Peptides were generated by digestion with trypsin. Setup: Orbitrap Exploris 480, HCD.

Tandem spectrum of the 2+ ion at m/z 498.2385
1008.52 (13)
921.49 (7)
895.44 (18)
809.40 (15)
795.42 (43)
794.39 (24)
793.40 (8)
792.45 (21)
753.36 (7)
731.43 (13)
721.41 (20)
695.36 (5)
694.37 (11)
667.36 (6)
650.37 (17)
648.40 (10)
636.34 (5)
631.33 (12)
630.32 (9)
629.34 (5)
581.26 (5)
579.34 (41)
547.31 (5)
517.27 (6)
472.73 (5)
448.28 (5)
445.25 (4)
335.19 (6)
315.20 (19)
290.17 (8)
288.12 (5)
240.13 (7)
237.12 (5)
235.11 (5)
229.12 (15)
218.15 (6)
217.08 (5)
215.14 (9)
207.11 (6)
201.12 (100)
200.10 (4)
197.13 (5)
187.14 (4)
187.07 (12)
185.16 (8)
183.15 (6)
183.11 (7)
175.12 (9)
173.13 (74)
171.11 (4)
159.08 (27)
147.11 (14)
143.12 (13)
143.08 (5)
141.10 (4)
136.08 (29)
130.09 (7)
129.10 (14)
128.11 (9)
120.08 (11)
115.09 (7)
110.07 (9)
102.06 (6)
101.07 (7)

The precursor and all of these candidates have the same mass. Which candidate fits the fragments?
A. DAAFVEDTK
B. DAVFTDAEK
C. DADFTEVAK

C

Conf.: secure, 99%
Ion assignments: {"immonium E": 102.06, "immonium F": 120.08, "y1-H2O": 129.10, "y1-NH3": 130.09, "y1": 147.11, "a2": 159.08, "b2": 187.07, "y2-NH3": 201.12, "y2": 218.15, "y5": 547.31, "y6": 694.37, "y7": 809.40}
Likely also present: DLGTVSEAAAPAHVR [z=3] - y1 175.12, b2 229.12, y5 579.34, y6 650.37, y7 721.41, y8 792.45, y9 921.49, y10 1008.52